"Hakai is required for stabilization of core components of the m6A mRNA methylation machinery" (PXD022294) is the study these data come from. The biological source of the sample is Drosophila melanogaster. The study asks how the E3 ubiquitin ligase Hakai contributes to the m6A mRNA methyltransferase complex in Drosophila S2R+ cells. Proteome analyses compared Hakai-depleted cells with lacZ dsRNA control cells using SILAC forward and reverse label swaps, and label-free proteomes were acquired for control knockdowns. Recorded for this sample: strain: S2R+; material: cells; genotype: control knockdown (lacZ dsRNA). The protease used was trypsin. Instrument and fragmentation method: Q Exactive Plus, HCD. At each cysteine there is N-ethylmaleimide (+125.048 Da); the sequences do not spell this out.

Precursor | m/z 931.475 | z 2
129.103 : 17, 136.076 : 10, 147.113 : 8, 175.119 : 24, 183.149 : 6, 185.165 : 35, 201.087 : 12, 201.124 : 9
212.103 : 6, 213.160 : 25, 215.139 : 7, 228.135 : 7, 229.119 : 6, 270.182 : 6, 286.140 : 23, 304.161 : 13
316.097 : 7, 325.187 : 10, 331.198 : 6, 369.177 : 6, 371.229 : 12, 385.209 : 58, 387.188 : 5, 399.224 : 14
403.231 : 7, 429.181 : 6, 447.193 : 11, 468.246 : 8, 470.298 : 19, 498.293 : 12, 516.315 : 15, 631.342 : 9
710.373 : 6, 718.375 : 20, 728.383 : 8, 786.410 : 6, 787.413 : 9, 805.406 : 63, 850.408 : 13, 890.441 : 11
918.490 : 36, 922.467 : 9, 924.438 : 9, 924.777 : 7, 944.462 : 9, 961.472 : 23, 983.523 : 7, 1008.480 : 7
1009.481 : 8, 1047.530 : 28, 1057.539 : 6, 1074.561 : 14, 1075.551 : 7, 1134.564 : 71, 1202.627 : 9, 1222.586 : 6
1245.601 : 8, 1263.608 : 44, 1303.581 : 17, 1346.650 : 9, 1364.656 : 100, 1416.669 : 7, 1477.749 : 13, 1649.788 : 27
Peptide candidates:
1. VLGDITESEISSDLVER, probability 0.99
Modifications: none | Intensity explained: 71% | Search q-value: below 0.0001 | Source protein: Ubiquitin carboxyl-terminal hydrolase 7 (Usp7, Q9VYQ8) | Precursor neutral mass: 1860.935 Da
Interpreted peaks: y1 (175.12) | a2 (185.17) | int IS (201.12) | b2 (213.16) | int IT (215.14) | int DI (229.12) | b3 (270.18) | int LGD (286.14) | y2 (304.16) | b4 (385.21) | int GDIT (387.19) | int LGDI (399.22) | y3 (403.23) | a5 (470.30) | b5 (498.29) | y4 (516.32) | y5 (631.34) | b7-H2O (710.37) | y6 (718.38) | b7 (728.38) | y7 (805.41) | y8 (918.49) | parent-H2O^2 (922.47) | b9 (944.46) | y9 (1047.53) | b10 (1057.54) | y10 (1134.56) | y11-H2O (1245.60) | y11 (1263.61) | y12 (1364.66) | y13 (1477.75) | y15 (1649.79)